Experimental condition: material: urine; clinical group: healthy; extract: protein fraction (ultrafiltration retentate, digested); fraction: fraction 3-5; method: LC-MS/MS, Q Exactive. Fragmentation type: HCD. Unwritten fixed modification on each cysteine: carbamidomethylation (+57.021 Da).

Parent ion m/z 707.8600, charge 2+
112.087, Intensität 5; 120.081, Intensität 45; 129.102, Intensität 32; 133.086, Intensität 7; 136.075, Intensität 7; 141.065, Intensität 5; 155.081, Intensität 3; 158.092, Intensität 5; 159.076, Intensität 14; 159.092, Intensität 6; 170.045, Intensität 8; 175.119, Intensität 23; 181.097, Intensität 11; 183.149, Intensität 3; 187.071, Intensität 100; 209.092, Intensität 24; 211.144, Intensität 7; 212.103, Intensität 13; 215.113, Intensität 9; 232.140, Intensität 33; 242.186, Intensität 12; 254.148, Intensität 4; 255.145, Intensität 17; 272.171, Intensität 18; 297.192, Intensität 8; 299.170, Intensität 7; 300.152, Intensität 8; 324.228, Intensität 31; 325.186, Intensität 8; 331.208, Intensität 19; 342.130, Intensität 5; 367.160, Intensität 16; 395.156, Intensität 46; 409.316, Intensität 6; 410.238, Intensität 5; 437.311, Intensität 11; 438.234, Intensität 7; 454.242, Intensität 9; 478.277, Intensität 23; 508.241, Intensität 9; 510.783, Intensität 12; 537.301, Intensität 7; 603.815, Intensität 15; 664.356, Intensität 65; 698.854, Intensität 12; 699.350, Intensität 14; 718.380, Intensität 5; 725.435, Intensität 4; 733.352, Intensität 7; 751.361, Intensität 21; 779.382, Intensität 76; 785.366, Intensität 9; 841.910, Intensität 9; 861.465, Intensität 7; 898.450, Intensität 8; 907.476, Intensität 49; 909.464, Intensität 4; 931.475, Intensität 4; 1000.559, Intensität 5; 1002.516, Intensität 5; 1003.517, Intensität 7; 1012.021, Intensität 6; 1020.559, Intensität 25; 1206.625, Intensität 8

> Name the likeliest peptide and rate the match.
(pyro)-QPGELKDWFVGR
Est. probability: 99%

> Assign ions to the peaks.
y1 +R 175.119, y2 +G 232.140, y3 +V 331.208, y4 +F 478.277, y5 +W 664.356, y6 +D 779.382, y7 +K 907.476, y7^2+ 454.242, y8 +L 1020.559, y8^2+ 510.783, y10 +GE 1206.625, y10^2+ 603.815, b2 +(pyro)-QP 209.092, b4 +GE 395.156, b5 +L 508.241, b7 +KD 751.361, y1-NH3 158.092, y2-NH3 215.113, b7-H2O 733.352, a2 181.097, a4 367.160, p-H2O^2+ 698.854, p-NH3^2+ 699.350, int PG 155.081, int GE-CO 159.076, int GE 187.071, int LK 242.186, imm. R-NH3 112.087, imm. F 120.081, imm. W 159.092